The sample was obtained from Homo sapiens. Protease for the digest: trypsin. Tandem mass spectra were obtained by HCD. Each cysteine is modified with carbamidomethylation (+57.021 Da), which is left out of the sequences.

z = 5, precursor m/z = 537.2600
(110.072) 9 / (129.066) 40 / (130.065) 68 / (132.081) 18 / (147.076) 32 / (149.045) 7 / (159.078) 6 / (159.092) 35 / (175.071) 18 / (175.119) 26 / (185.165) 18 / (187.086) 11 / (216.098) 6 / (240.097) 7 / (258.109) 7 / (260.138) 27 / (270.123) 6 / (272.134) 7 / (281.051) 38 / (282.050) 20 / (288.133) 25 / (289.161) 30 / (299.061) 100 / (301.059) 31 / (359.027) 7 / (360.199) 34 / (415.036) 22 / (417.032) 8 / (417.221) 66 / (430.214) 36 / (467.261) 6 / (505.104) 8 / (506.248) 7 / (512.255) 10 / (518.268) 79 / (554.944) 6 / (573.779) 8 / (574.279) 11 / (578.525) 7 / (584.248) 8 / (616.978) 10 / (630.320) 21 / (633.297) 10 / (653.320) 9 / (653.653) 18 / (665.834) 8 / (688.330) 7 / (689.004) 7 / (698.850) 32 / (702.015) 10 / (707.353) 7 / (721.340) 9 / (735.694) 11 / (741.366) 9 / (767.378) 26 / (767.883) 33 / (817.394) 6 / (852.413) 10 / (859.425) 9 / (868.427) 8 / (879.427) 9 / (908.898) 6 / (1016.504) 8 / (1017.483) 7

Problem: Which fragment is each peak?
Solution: 175.12 -> y1+ +R, 289.16 -> y2+ +N, 360.20 -> y3+ +A, 417.22 -> y4+ +G, 518.27 -> y5+ +T, 633.30 -> y6+ +D, 573.78 -> y10++, 630.32 -> y11++ +I, 698.85 -> y12++ +H, 767.38 -> y13++ +H, 175.07 -> b2+ +SS, 272.13 -> y2-NH3+, 258.11 -> b3-H2O+, 147.08 -> a2+, 110.07 -> imm(H), 159.09 -> imm(W), 574.28 -> y10++ iso1, 767.88 -> y13++ iso1

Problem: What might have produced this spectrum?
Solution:
  SSTWTGSQNTVHHIRDEIDTGANR - secure

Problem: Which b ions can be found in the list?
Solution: b2.

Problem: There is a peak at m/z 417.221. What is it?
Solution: m/z: 417.221 | Ion: y4+ | Description: the last 4 residues (GANR), charge 1+

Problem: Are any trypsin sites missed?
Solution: missed=1; after R15.

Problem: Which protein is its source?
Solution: Zinc finger protein 114 (ZNF114, Q8NC26), residues 197 to 220.